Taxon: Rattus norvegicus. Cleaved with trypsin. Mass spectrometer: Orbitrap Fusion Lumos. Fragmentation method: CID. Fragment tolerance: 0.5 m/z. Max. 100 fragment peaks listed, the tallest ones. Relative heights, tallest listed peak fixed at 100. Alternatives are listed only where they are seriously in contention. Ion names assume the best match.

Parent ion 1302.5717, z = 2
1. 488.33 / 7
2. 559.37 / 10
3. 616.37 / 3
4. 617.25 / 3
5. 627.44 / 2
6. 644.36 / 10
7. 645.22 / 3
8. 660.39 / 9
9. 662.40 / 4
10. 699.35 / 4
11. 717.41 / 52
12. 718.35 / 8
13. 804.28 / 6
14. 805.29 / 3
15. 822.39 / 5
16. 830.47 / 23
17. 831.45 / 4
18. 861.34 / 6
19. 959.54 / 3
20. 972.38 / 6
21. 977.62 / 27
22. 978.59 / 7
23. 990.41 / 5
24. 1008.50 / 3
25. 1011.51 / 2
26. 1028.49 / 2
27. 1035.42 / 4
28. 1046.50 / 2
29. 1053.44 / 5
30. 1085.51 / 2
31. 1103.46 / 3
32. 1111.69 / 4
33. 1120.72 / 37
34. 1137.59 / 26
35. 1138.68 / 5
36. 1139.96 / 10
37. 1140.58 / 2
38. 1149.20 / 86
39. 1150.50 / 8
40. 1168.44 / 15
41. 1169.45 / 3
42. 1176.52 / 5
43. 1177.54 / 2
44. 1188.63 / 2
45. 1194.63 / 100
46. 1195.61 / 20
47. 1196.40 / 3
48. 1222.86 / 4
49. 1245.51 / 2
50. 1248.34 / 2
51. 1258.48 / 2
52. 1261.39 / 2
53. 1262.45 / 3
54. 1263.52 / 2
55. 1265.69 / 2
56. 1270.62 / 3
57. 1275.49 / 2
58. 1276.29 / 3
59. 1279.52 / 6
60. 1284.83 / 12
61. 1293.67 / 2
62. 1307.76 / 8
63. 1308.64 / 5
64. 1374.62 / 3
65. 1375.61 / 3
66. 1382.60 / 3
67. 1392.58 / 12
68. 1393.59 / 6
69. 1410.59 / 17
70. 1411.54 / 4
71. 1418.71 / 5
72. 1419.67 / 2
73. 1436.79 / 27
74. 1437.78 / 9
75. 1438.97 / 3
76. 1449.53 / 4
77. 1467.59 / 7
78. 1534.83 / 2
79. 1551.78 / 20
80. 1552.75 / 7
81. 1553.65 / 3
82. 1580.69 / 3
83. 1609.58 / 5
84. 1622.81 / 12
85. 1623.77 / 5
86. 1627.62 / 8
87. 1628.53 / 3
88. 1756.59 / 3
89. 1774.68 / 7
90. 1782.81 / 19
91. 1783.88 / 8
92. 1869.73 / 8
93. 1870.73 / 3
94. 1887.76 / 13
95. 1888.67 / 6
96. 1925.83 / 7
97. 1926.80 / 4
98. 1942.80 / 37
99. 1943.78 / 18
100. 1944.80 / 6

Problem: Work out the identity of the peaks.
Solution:
y4	488.33
y5 +A	559.37
y6 +T	660.39
y7 +G	717.41
y8 +L	830.47
y9 +F	977.62
y10 +C(cam)	1137.59
y11 +G	1194.63
y12 +L	1307.76
y13 +E	1436.79
y14 +D	1551.78
y15 +A	1622.81
y16 +C(cam)	1782.81
y17 +C(cam)	1942.80
y18++ +I	1028.49
y20++ +PS	1120.72
y21++ +G	1149.20
b6	662.40
b7 +C(cam)	822.39
b9 +C(cam)A	1053.44
b10 +D	1168.44
b12 +EL	1410.59
b13 +G	1467.59
b14 +C(cam)	1627.62
b15 +F	1774.68
b16 +L	1887.76
b17 +G	1944.80
y7-H2O	699.35
y9-H2O	959.54
y11-H2O	1176.52
y13-H2O	1418.71
y14-NH3	1534.83
y17-NH3	1925.83
y21-H2O++	1139.96
b6-H2O	644.36
b7-H2O	804.28
b9-H2O	1035.42
b10-H2O	1150.50
b11-H2O	1279.52
b12-H2O	1392.58
b13-H2O	1449.53
b14-H2O	1609.58
b15-H2O	1756.59
b16-H2O	1869.73
a12	1382.60
prec-H2O++	1293.67
b6-H2O 13C	645.22
y7 13C	718.35
b7-H2O 13C	805.29
y8 13C	831.45
y9 13C	978.59
y10 13C	1138.68
b10 13C	1169.45
y11 13C	1195.61
y12 13C	1308.64
b12-H2O 13C	1393.59
b12 13C	1411.54
y13 13C	1437.78
y14 13C	1552.75
y15 13C	1623.77
b14 13C	1628.53
y16 13C	1783.88
b16-H2O 13C	1870.73
b16 13C	1888.67
y17 13C	1943.78

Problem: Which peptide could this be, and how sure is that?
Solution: C(cam)FGPSIC(cam)C(cam)ADELGC(cam)FLGTAEALR
Assignment confidence: 0.99
Competing matches: nothing close

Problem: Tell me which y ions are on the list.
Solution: y4, y5, y6, y7, y8, y9, y10, y11, y12, y13, y14, y15, y16, y17, y18, y20 and y21.

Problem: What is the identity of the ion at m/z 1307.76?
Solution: m/z 1307.76 = y12; the last 12 residues (LGCFLGTAEALR), charge 1+.